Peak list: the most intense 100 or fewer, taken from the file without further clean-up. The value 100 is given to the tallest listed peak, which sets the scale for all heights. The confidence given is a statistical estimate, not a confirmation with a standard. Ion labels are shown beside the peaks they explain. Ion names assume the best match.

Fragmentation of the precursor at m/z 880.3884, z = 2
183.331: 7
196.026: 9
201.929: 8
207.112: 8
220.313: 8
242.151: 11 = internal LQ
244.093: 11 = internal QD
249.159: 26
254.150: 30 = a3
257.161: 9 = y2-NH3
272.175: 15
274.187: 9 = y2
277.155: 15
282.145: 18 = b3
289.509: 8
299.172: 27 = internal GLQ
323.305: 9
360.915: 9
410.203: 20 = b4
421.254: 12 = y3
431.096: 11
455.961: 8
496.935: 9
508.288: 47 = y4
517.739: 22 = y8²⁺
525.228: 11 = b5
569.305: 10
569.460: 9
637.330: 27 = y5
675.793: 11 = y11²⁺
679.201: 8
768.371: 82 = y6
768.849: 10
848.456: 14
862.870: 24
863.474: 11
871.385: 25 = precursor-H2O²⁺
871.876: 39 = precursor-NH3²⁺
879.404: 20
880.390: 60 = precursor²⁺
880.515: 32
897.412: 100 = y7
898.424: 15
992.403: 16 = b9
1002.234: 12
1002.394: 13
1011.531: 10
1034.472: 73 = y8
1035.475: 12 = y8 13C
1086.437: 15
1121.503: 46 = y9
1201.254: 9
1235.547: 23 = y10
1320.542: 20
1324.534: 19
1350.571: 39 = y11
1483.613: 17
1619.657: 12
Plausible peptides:
* [-17.0265]-QGLQDNSHEMESFVR (prob. 99%)
PTMs: cyclisation to pyroglutamate on the N-terminus | Molecular formula: C73H110N22O27S | Calculated mass: 1758.7631 Da | Mass error: -0.5 ppm | Backbone bonds with an ion: 11 of 14 | Observed mass: 1758.762 Da | Order taken from the database: Q1-L3, V14-R15

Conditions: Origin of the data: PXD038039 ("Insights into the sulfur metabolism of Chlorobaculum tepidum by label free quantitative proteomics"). The sample is from Chlorobaculum tepidum TLS. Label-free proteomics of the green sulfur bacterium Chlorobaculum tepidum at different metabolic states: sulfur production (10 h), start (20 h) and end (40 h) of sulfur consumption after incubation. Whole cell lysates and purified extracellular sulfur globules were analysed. The sample: material: whole cell lysate; time: 20 hours post incubation. Enzyme used for proteolysis: trypsin. The technique used to fragment the peptides was HCD.